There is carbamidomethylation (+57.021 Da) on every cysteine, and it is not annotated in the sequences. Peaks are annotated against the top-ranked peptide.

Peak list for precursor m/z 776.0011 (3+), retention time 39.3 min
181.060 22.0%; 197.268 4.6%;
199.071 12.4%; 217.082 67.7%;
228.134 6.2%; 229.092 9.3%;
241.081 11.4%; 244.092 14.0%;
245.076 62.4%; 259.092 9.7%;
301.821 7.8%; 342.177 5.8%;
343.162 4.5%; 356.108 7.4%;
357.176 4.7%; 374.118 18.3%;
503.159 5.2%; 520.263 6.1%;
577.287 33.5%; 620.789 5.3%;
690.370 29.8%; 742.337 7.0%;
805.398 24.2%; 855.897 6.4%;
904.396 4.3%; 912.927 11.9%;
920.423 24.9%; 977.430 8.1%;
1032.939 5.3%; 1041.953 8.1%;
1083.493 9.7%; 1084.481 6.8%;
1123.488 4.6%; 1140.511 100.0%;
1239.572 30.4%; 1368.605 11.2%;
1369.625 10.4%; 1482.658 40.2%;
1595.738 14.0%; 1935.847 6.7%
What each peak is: a2 at 217.082, NL internal at 228.134, NN internal at 229.092, EE-H2O internal at 241.081, EN internal at 244.092, b2 at 245.076, EE internal at 259.092, NNL internal at 342.177, NEV internal at 343.162, b3-H2O at 356.108, LNE internal at 357.176, b3 at 374.118, b4 at 503.159, y4 at 520.263, y5 at 577.287, y6 at 690.370, y7 at 805.398, y8 at 920.423, y18-NH3 2+ at 1032.939, y9 at 1083.493, y10-NH3 at 1123.488, y10 at 1140.511, y11 at 1239.572, y12 at 1368.605, y13 at 1482.658, y14 at 1595.738, y17-NH3 at 1935.847
Peptide: DEEENNLNEVGYDDIGGCRK
Match confidence: 99%
Modified residues: only the fixed ones
Calculated mass: 2324.9815 Da
Error: -0.0 ppm
Intensity explained: 83%
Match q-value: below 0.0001
Protein: CDC48 protein (SMACR_00109, A0A8S8ZNS3)
Residues: 212-231
Measured neutral mass: 2324.981 Da

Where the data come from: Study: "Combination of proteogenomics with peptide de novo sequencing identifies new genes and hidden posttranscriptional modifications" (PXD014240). Source organism: Sordaria macrospora. The sample: strain: R19027 (wild type); genotype: wild type; genome: PRJNA391581; material: mycelium; time: 7 days; medium: BMM liquid medium; method: trypsin digestion, pH 8. For digestion, trypsin was used.